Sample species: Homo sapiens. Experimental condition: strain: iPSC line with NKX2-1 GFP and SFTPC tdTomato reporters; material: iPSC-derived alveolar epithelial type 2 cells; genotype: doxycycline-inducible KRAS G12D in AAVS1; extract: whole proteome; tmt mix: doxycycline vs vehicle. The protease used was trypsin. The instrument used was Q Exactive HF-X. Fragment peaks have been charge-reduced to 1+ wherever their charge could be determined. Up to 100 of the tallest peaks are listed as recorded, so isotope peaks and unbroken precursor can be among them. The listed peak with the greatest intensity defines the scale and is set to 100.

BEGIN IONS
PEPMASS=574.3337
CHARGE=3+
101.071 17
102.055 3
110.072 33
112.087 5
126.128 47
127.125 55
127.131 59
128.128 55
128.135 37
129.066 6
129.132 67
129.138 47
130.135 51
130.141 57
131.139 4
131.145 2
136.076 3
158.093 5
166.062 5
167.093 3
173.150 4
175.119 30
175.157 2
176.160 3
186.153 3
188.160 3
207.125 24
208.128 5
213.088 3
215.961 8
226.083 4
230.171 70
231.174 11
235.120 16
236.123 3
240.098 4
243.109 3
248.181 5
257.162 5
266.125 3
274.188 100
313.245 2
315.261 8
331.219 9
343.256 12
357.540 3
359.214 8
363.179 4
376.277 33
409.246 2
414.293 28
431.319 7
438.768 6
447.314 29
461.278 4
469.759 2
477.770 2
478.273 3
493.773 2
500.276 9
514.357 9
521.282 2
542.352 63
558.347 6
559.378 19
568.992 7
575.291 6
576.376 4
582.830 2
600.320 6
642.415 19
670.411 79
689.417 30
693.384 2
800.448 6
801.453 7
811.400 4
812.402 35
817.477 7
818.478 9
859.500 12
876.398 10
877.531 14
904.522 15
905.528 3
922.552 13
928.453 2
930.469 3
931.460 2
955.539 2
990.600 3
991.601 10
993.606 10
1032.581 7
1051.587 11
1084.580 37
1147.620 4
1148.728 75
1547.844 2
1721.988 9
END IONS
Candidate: (+229.16)-LAQQPHQNQAK(+229.16) (very strong)
Chemical formula: C69[13C]8H127N21[15N]2O21
Theoretical neutral mass: 1719.9786 Da
Precursor error: +0.4 ppm
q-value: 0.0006
Species: Homo sapiens
Measured neutral mass: 1719.979 Da
Fragment annotation: b4 = 670.41, intact tag = 230.17, reporter ion = 129.13, b3 = 542.35, reporter ion = 127.13, reporter ion = 130.14, reporter ion = 127.13, reporter ion = 128.13, reporter ion = 130.14, reporter ion = 126.13, reporter ion = 129.14, reporter ion = 128.14, H immonium = 110.07, y1 = 376.28, y4 = 689.42, y2 = 447.31, b2 = 414.29, a4 = 642.42, Q immonium = 101.07, b6 = 904.52, b1 = 343.26, intact tag isotope = 231.17, y7 = 1051.59, a3 = 514.36, a1 = 315.26, y5 = 817.48, b7 = 1032.58, y3-NH3 = 558.35, y5-NH3 = 800.45, reporter ion = 131.14, int QPH = 363.18, b6 isotope = 905.53, y6(2+) = 477.77, reporter ion = 131.15